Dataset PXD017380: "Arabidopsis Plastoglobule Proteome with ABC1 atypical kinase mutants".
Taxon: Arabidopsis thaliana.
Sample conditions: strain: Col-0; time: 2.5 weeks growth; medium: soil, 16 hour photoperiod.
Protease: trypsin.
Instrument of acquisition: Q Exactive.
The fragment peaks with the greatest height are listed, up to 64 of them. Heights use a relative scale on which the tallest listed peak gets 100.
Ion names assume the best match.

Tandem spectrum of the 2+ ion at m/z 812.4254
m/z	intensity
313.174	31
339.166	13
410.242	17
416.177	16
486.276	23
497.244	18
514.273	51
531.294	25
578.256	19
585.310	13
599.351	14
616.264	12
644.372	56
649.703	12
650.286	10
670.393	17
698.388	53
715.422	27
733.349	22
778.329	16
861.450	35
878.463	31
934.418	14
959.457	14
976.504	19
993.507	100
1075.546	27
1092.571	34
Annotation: internal DVNS 416.177 | b(5)-NH3 514.273 | b(5) 531.294 | b(6) 644.372 | b(7)-NH3 698.388 | b(7) 715.422 | b(8)-NH3 861.450 | b(8) 878.463 | b(9) 993.507 | b(10)-NH3 1075.546 | b(10) 1092.571
Sequences that fit:
- LFVGNLAYDVNSQAL [very likely]
PTMs: none
Theoretical neutral mass: 1622.8304 Da
Error: +3.6 ppm
Share of listed intensity explained: 62%
Measured neutral mass: 1622.836 Da
Order taken from the database: L1-N5, N11-L15